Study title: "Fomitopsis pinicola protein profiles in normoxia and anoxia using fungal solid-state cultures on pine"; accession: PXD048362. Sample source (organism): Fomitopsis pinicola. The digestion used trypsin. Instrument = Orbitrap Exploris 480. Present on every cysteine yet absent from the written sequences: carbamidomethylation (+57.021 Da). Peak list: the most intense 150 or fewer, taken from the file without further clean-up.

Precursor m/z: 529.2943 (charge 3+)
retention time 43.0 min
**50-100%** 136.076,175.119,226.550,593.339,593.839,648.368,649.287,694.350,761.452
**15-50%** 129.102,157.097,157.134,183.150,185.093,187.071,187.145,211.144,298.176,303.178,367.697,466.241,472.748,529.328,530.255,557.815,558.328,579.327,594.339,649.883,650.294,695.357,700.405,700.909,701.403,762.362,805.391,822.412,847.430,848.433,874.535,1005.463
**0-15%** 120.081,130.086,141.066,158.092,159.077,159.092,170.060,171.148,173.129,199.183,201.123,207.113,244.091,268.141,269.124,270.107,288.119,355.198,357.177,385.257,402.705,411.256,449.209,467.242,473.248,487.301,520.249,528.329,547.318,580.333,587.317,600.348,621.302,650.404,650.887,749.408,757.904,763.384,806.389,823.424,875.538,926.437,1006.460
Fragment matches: 593.339 y11^2, 593.839 y11^2 13C, 175.119 y1, 649.883 y12^2, 700.405 y13^2, 557.815 y10^2, 558.328 y5, 700.909 y13^2 13C, 187.071 b2, 594.339 y11^2 13C2, 487.301 y4, 270.107 b3-H2O, 288.119 b3, 159.077 a2, 158.092 y1-NH3, 749.408 y14-NH3^2
Call: ADTLAGRTELAAQLR
Est. probability: 99%
Close rivals: -
Formula: C66H116N22O23
Calculated monoisotopic mass: 1584.8584 Da
Explained intensity: 25%
Bond coverage: 7 of 14
Protein: Fe2OG dioxygenase domain-containing protein (FOMPIDRAFT_1119271, S8FUY4)
Precursor neutral mass: 1584.861 Da
Residues whose order the peaks leave open: A1-D2, G6-L10, A12-L14
Another precursor seems to contribute: AYREEIQDLYQR, charge 3, m/z 528.60; its peaks: 303.178 y2, 466.241 y3, 520.249 b4, 579.327 y4, 694.350 y5, 822.412 y6, 1005.463 b8